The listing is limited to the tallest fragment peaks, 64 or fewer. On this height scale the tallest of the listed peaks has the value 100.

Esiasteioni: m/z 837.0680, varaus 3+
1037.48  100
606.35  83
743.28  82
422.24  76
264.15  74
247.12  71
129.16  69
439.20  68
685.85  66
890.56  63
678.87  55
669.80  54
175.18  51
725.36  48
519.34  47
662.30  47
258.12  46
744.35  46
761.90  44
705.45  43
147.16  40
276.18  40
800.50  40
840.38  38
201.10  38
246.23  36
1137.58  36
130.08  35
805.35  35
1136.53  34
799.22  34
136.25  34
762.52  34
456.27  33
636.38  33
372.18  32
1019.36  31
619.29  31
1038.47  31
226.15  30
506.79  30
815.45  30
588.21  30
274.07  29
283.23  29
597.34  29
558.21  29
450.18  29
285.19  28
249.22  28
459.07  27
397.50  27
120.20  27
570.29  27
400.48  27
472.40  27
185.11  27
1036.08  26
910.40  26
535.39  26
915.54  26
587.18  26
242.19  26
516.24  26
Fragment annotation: 120.20: immonium F, 129.16: y1-H2O+, 136.25: immonium Y, 147.16: y1+, 264.15: a2+, 274.07: b2-H2O+, 276.18: y2+, 439.20: b3+, 459.07: b7++, 516.24: b8++, 519.34: y4+, 588.21: y5-H2O+, 606.35: y5+, 619.29: y10++, 743.28: y6+, 744.35: y6+ isotope, 890.56: y7+, 915.54: y15++, 1036.08: y17++, 1037.48: y8+, 1038.47: y8+ isotope, 1136.53: y9+
Peptide call: QYFLQHVNQNTVFFHSQDEK, probability 99%
PTMs: none | Elemental formula: C114H161N31O34 | Calculated monoisotopic mass: 2508.1822 Da | Mass error: -0.0 ppm | Explained intensity: 40% | Cleavages seen: 13 of 19 | From protein: Ribonucleoside-diphosphate reductase subunit alpha 1 (nrdE1, P0CG99) | Neutral mass: 2508.182 Da | Order taken from the database: Q1-F3, L4-Q5, H6-V7, Q9-N10, Q17-D18

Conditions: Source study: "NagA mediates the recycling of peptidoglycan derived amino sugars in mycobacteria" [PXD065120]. The sample derives from Mycolicibacterium smegmatis. The sample: material: whole cells; medium: Middlebrook 7H9; time: mid-exponential phase (OD600 0.8); genotype: wild type. Digestion enzyme: trypsin. Spectrometer: Orbitrap Fusion. Fragments were measured at unit resolution, so match them within 0.5 m/z.